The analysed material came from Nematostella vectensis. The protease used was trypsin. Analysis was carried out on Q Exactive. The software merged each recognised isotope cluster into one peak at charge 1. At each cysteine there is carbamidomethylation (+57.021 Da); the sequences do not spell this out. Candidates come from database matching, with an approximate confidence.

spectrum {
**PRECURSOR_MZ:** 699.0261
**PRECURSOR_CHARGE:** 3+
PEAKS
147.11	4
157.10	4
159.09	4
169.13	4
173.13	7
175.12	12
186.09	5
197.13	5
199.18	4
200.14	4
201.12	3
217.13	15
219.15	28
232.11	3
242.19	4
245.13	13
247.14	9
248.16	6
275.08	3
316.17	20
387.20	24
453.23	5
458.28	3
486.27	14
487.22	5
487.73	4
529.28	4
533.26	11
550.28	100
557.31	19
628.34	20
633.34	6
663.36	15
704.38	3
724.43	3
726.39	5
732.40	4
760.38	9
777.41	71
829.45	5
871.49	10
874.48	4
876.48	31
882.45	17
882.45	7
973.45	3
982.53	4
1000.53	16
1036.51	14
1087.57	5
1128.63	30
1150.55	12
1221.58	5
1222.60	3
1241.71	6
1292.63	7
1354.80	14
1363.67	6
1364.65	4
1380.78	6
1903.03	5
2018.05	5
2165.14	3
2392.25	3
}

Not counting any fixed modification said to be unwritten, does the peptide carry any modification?
The answer is no.

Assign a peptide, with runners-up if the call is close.
FVPFAAVAAANCVNIPFMR
Estimated confidence: very strong
Alternative assignments: nothing close

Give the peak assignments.
169.13 [internal VP-CO], 175.12 [y1], 186.09 [internal AN], 197.13 [internal VP], 217.13 [internal PF-CO], 219.15 [a2], 245.13 [internal PF], 247.14 [b2], 275.08 [internal NC], 316.17 [internal PFA], 387.20 [internal PFAA], 453.23 [y3], 486.27 [internal PFAAV], 533.26 [y4-NH3], 550.28 [y4], 557.31 [internal PFAAVA], 633.34 [b6], 663.36 [y5], 732.40 [b7], 760.38 [y6-NH3], 777.41 [y6], 874.48 [b9], 876.48 [y7], 1036.51 [y8], 1150.55 [y9], 1221.58 [y10], 1292.63 [y11], 1363.67 [y12]

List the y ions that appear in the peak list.
y1, y3, y4, y5, y6, y7, y8, y9, y10, y11 and y12.

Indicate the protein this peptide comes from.
Sidoreflexin (NEMVEDRAFT_v1g238491, A7RIC2), residues 181 to 199.